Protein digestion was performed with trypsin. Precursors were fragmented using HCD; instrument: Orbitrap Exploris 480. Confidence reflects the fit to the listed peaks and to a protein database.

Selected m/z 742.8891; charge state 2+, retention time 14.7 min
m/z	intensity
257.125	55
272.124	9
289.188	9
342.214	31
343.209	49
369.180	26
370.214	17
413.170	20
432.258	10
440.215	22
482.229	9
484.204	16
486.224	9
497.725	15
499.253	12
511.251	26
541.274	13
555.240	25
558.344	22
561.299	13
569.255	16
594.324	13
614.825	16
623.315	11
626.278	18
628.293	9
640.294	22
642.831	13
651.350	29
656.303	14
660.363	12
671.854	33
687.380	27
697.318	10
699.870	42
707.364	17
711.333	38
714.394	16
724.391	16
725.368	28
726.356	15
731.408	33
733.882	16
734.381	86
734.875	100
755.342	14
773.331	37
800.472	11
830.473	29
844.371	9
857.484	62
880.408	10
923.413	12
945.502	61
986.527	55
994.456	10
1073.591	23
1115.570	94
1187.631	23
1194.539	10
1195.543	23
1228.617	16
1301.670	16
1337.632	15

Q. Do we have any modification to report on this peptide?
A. No, none.

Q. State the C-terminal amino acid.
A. Residue: arginine (R).

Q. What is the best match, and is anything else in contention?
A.
1) AANIEEGLESKPAR - 99%

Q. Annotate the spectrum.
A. b3 (257.125); a4 (342.214); y3 (343.209); b4 (370.214); b5-17 (482.229); b5 (499.253); y5 (558.344); y11^2 (614.825); b6 (628.293); y12^2 (671.854); y6 (687.380); y13^2 (707.364); precursor-18^2 (733.882); precursor-17^2 (734.381); y7 (800.472); y8 (857.484); y9 (986.527); y10 (1115.570)